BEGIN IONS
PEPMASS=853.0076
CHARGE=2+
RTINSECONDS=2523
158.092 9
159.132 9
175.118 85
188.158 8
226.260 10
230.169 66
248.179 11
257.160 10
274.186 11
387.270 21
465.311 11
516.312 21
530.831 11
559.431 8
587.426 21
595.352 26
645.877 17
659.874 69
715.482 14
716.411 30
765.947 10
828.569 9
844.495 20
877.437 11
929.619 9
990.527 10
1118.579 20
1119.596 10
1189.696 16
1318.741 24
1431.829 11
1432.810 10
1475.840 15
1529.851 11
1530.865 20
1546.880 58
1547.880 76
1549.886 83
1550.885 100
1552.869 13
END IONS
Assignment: [TMT6plex]-K[TMT6plex]QITMEELVR
Est. probability: 0.99
Could also be: none found
PTMs: a TMT 6/10/11-plex tag on the N-terminus and a TMT 6/10/11-plex tag on K1
Molecular formula: C69[13C]8H135N17[15N]2O21S
Calculated monoisotopic mass: 1704.0010 Da
Error: -0.2 ppm
Matched intensity: 54%
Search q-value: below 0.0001
Taxon: Homo sapiens
Precursor neutral mass: 1704.001 Da
Marked peaks: 175.118 (y1), 659.874 (b7²⁺), 230.169 (intact tag), 716.411 (b8²⁺), 595.352 (b6²⁺), 1318.741 (b7), 587.426 (b1), 516.312 (y4), 387.270 (y3), 844.495 (p-NH3²⁺), 1118.579 (y9), 1189.696 (b6), 715.482 (b2), 274.186 (y2), 1431.829 (b8), 530.831 (b5²⁺), 877.437 (y7), 257.160 (y2-NH3), 990.527 (y8), 765.947 (b9²⁺), 828.569 (b3), 158.092 (y1-NH3), 929.619 (b4), 559.431 (a1)

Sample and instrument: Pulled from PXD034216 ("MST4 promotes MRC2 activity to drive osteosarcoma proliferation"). Sample: Homo sapiens. Experimental condition: strain: SaOS-2; material: osteosarcoma cells; tmt mix: MST4 overexpression and empty vector control, three replicates each. The sample was digested using trypsin. Note that the data were acquired on Orbitrap Fusion with HCD fragmentation.